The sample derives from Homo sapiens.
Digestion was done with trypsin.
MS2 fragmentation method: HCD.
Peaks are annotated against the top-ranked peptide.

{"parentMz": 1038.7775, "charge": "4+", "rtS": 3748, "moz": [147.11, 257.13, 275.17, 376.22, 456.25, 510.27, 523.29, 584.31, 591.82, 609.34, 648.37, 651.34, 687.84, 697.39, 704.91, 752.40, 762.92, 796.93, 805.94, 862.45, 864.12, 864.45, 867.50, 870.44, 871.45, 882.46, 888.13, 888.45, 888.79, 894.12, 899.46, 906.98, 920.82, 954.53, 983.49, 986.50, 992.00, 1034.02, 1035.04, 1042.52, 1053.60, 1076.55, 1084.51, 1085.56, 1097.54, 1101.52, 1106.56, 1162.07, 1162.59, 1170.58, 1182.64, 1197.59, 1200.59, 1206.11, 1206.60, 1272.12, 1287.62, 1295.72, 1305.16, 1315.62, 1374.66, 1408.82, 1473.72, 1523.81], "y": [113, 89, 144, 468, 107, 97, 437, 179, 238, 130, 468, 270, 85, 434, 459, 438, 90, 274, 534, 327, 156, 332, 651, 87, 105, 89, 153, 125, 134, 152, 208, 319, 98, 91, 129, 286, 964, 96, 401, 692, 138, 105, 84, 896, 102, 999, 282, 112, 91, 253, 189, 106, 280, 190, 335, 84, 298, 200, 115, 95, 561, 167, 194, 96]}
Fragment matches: [(147.11, "y1"), (275.17, "y2"), (376.22, "y3"), (523.29, "y4"), (651.34, "y5"), (752.40, "y6"), (899.46, "y7"), (986.50, "y8"), (1101.52, "y9"), (1200.59, "y10"), (1287.62, "y11"), (1374.66, "y12"), (687.84, "y12^2"), (1473.72, "y13"), (992.00, "y19^2"), (1042.52, "y20^2"), (1106.56, "y21^2"), (1170.58, "y22^2"), (1206.11, "y23^2"), (456.25, "b5"), (584.31, "b6"), (697.39, "b7"), (867.50, "b9"), (954.53, "b10"), (1053.60, "b11"), (1182.64, "b12"), (1295.72, "b13"), (1408.82, "b14"), (1084.51, "y9-NH3"), (983.49, "y19-NH3^2"), (1034.02, "y20-NH3^2"), (1097.54, "y21-H2O^2"), (1162.07, "y22-NH3^2"), (1197.59, "y23-NH3^2"), (257.13, "internal-QQ"), (510.27, "internal-PVGNAA"), (1206.60, "y23^2 M+1")]
Peptide: TPSVAQIGISVELLDSMAQQTPVGNAAVSSVDSFTQFTQK
Assignment confidence: confident, 98%
Modified residues: none
Elemental formula: C180H291N47O63S
Source protein: Protein Hikeshi (HIKESHI, Q53FT3)
Protein positions: 105-144
Protein's organism: Homo sapiens